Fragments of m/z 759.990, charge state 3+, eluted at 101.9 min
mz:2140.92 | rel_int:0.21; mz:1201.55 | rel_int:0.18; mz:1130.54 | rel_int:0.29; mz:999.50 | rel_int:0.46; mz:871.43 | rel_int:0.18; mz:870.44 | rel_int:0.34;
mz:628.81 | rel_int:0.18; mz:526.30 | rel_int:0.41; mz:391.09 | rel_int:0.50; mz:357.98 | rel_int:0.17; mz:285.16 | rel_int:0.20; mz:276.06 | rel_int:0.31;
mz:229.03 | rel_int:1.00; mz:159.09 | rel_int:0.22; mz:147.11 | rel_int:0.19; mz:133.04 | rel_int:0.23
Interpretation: C(+57.02)DDWESGLNAMEC(+57.02)ALHLEK
Probability: 0.90
Modifications: carbamidomethylation on C1 and carbamidomethylation on C13; Formula: C94H144N26O34S3; Explained intensity: 66%; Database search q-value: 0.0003; From protein: Ferritin heavy chain (FTH1, P02794); Residues: 91-109; Species: Homo sapiens; Peptide ends: one end was not made by the enzyme; Residues whose order the peaks leave open: C1-D2, W4-N9, C13-L15, H16-E18
Peak identities:
mz:2140.92 | rel_int:0.21 | assignment:?; mz:1201.55 | rel_int:0.18 | assignment:y10; mz:1130.54 | rel_int:0.29 | assignment:y9; mz:999.50 | rel_int:0.46 | assignment:y8; mz:871.43 | rel_int:0.18 | assignment:?; mz:870.44 | rel_int:0.34 | assignment:y7;
mz:628.81 | rel_int:0.18 | assignment:?; mz:526.30 | rel_int:0.41 | assignment:y4; mz:391.09 | rel_int:0.50 | assignment:b3; mz:357.98 | rel_int:0.17 | assignment:?; mz:285.16 | rel_int:0.20 | assignment:int. GLN; mz:276.06 | rel_int:0.31 | assignment:b2;
mz:229.03 | rel_int:1.00 | assignment:?; mz:159.09 | rel_int:0.22 | assignment:immonium W; mz:147.11 | rel_int:0.19 | assignment:y1; mz:133.04 | rel_int:0.23 | assignment:a1

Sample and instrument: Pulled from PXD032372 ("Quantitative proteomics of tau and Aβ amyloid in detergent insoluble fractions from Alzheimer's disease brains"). Material from Homo sapiens was analysed. Recorded for this sample: material: frontal cortex; clinical group: Alzheimer's disease. The protease used was trypsin. Acquisition details: instrument Orbitrap Eclipse, fragmentation HCD.